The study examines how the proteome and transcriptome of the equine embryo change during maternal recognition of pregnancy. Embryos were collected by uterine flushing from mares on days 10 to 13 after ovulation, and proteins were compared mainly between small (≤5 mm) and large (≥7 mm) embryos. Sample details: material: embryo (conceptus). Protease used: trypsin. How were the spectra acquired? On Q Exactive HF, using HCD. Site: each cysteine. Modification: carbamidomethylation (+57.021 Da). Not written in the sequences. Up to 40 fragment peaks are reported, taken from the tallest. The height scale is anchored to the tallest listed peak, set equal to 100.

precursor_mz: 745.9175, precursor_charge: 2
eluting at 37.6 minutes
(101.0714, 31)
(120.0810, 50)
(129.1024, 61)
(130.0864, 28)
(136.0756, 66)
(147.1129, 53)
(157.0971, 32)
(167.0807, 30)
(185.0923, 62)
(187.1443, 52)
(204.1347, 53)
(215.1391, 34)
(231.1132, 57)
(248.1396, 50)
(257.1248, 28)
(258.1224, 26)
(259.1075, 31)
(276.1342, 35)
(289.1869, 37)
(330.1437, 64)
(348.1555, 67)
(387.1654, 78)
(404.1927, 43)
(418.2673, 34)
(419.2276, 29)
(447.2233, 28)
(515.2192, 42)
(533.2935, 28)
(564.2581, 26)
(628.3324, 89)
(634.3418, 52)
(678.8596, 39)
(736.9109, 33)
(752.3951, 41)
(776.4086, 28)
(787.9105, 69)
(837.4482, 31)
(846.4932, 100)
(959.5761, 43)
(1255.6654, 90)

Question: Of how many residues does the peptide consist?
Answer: 13 residues in total.

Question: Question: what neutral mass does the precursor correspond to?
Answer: The neutral mass is 1489.820 Da, from (m/z − 1.00728) × 2.

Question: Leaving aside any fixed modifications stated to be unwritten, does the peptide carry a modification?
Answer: No, none.

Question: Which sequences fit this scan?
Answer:
1) QFQQIVLTDTLGK [confident]

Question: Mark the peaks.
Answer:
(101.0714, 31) [a1]
(120.0810, 50) [Imm-F]
(129.1024, 61) [y1-H2O]
(130.0864, 28) [y1-NH3]
(136.0756, 66) [?]
(147.1129, 53) [y1]
(157.0971, 32) [?]
(167.0807, 30) [?]
(185.0923, 62) [?]
(187.1443, 52) [internal LT-CO]
(204.1347, 53) [y2]
(215.1391, 34) [internal LT]
(231.1132, 57) [?]
(248.1396, 50) [a2]
(257.1248, 28) [internal QQ]
(258.1224, 26) [b2-H2O]
(259.1075, 31) [b2-NH3]
(276.1342, 35) [b2]
(289.1869, 37) [?]
(330.1437, 64) [?]
(348.1555, 67) [?]
(387.1654, 78) [b3-NH3]
(404.1927, 43) [b3]
(418.2673, 34) [y4]
(419.2276, 29) [?]
(447.2233, 28) [?]
(515.2192, 42) [?]
(533.2935, 28) [y5]
(564.2581, 26) [?]
(628.3324, 89) [?]
(634.3418, 52) [y6]
(678.8596, 39) [?]
(736.9109, 33) [precursor-H2O^2]
(752.3951, 41) [?]
(776.4086, 28) [?]
(787.9105, 69) [?]
(837.4482, 31) [?]
(846.4932, 100) [y8]
(959.5761, 43) [y9]
(1255.6654, 90) [?]

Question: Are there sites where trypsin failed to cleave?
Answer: None.

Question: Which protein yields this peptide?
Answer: Cystathionine beta-synthase (LOC100146156, A0A9R8NCK6), residues 486 to 498.

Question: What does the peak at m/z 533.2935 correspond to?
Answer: The peak at m/z 533.2935 belongs to y5, i.e. the last 5 residues (DTLGK), charge 1+.